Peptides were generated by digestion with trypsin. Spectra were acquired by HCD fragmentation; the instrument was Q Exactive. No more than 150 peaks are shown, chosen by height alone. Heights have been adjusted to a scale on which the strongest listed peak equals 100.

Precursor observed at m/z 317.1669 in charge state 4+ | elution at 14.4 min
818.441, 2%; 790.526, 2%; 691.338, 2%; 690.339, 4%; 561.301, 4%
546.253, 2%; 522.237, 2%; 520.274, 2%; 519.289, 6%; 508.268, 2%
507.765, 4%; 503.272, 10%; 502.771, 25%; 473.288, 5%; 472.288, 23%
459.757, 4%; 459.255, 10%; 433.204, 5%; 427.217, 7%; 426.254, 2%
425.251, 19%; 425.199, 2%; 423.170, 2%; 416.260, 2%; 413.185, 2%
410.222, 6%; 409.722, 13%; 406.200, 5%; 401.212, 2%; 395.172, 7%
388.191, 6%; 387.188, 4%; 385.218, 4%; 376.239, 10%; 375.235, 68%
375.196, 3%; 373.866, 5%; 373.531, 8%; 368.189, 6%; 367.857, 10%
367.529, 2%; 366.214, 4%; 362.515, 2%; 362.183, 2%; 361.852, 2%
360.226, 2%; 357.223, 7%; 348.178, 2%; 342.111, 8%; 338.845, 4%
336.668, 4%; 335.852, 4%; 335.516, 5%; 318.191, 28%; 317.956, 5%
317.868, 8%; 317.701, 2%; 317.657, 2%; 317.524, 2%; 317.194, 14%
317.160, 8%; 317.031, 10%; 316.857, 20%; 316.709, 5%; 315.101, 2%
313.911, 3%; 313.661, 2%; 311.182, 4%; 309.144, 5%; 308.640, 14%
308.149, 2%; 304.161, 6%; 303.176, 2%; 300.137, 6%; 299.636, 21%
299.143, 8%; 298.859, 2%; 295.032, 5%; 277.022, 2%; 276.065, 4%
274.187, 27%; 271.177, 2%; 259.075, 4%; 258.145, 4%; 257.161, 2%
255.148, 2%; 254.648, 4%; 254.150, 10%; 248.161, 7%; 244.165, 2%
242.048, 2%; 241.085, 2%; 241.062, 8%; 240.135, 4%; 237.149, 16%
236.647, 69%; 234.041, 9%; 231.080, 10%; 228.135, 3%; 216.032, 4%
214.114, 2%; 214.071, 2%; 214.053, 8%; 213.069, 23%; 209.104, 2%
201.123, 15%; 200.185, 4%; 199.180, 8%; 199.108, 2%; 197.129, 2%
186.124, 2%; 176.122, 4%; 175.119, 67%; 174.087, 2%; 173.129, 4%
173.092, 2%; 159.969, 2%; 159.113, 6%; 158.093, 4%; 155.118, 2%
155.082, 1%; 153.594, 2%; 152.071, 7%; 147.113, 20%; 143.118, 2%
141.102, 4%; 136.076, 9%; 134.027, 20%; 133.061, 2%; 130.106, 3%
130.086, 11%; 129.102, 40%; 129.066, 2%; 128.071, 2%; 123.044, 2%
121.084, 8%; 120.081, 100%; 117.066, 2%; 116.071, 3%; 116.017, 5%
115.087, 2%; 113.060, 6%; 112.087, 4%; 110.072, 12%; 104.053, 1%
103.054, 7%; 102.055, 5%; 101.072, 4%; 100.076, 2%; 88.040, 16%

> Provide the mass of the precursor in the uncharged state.
The value is 1264.638 Da, the product of (m/z − 1.00728) and 4.

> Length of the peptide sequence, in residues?
The peptide has 10 residues.

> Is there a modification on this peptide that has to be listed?
No, nothing to report.

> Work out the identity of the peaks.
102.055 [imm(E)], 112.087 [imm(R-NH3)], 120.081 [imm(F)], 121.084 [imm(F) iso1], 158.093 [y1-NH3], 175.119 [y1], 176.122 [y1 iso1], 304.161 [y2], 335.516 [y8^3], 335.852 [y8^3 iso1], 336.668 [y5-H2O^2], 373.531 [y9^3], 373.866 [y9^3 iso1], 387.188 [int(EKE)], 401.212 [y6-NH3^2], 409.722 [y6^2], 410.222 [y6^2 iso1], 433.204 [y3], 459.255 [y7^2], 459.757 [y7^2 iso1], 502.771 [y8^2], 503.272 [y8^2 iso1], 561.301 [y4], 690.339 [y5], 691.338 [y5 iso1], 818.441 [y6]

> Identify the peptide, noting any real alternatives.
FNSVKEKEER
Assignment confidence: firm, 99%

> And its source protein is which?
Structural maintenance of chromosomes protein 3 (SMC3, Q9UQE7), residues 351 to 360.

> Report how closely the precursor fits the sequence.
By calculation the m/z is 317.1676, which means an error of -2.1 ppm.